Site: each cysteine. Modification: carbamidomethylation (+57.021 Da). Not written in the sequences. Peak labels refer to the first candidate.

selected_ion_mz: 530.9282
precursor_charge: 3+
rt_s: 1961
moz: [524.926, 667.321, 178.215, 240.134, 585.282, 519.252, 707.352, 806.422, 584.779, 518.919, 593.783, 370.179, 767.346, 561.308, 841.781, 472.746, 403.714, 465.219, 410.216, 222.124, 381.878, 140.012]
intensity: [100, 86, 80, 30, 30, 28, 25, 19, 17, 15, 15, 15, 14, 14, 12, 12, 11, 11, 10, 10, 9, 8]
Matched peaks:
| m/z | ion |
|---|---|
| 707.352 | y5 |
| 806.422 | y6 |
| 403.714 | y6(2+) |
| 593.783 | y9(2+) |
| 667.321 | y10(2+) |
| 584.779 | y9-H2O(2+) |
| 240.134 | b2-H2O |
| 767.346 | b6-H2O |
| 524.926 | precursor-H2O(3+) |
Interpretation: EKFQDHVK[GG]TCGK
Confidence: 80%
Close rivals: EKFQDHVKTCGK[GG] - 10%
Too few site-determining ions to place the modification firmly.

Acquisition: Material from Homo sapiens was analysed. Conditions of this sample: strain: HEK293T; material: cells; extract: K-ε-GG ubiquitin remnant peptide enrichment. Enzyme used for proteolysis: trypsin. Instrument: Orbitrap Fusion Lumos; fragmentation: HCD.